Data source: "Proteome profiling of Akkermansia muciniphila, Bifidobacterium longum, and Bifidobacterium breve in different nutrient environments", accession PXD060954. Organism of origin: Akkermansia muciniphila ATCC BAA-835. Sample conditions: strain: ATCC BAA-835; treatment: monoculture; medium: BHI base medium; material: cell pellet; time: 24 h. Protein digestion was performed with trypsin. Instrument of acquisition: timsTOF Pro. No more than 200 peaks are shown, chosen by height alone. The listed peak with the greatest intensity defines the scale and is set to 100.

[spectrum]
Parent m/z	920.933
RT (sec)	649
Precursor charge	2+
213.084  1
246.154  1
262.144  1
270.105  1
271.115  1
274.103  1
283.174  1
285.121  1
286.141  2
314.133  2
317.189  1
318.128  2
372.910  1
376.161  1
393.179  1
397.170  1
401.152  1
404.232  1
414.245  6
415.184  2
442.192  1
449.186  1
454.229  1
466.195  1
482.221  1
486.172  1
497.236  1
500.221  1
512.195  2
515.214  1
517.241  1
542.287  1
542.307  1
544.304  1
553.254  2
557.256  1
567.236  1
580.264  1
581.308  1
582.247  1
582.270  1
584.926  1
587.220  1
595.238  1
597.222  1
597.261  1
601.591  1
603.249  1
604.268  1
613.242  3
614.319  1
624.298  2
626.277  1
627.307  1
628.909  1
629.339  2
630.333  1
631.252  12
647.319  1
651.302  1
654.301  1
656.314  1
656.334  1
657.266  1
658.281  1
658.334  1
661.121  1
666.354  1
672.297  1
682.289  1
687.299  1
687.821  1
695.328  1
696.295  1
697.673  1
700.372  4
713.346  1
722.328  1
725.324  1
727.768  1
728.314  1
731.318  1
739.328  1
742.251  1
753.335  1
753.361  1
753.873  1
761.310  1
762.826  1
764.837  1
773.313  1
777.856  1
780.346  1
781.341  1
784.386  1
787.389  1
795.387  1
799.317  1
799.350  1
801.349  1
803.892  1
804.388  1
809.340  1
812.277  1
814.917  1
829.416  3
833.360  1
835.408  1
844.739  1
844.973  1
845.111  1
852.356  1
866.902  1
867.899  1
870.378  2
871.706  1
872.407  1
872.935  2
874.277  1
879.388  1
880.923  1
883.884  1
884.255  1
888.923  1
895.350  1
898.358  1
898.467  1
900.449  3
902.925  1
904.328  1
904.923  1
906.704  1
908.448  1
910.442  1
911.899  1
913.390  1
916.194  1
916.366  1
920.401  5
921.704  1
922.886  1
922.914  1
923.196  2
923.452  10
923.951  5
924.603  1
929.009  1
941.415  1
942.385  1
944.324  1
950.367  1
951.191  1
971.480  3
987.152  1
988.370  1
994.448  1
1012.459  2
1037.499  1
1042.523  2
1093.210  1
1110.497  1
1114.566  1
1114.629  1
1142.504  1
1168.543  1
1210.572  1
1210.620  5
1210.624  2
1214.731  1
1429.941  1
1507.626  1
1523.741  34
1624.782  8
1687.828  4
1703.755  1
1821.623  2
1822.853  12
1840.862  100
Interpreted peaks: 246.154 = y2, 317.189 = y3, 414.245 = y4, 542.307 = y5, 629.339 = y6, 700.372 = y7, 829.416 = y8, 900.449 = y9, 971.480 = y10, 1042.523 = y11, 1210.620 = y13, 656.334 = y14++, 1523.741 = y16, 1624.782 = y17, 318.128 = b3, 415.184 = b4, 631.252 = b6, 728.314 = b7, 799.350 = b8, 870.378 = b9, 941.415 = b10, 1012.459 = b11, 647.319 = y14-H2O++, 753.361 = y16-H2O++, 753.873 = y16-NH3++, 803.892 = y17-H2O++, 397.170 = b4-H2O, 512.195 = b5-H2O, 613.242 = b6-H2O, 781.341 = b8-H2O, 852.356 = b9-H2O, 994.448 = b11-H2O, 1507.626 = b16-NH3, 1840.862 = prec, 314.133 = internal TPD, 482.221 = internal PDTPA, 804.388 = y17-H2O++ isotope
Candidate: SETPDTPAAAAEASQPAAR [very strong, 99%]
Elemental formula: C75H121N23O31
Theoretical neutral mass: 1839.8599 Da
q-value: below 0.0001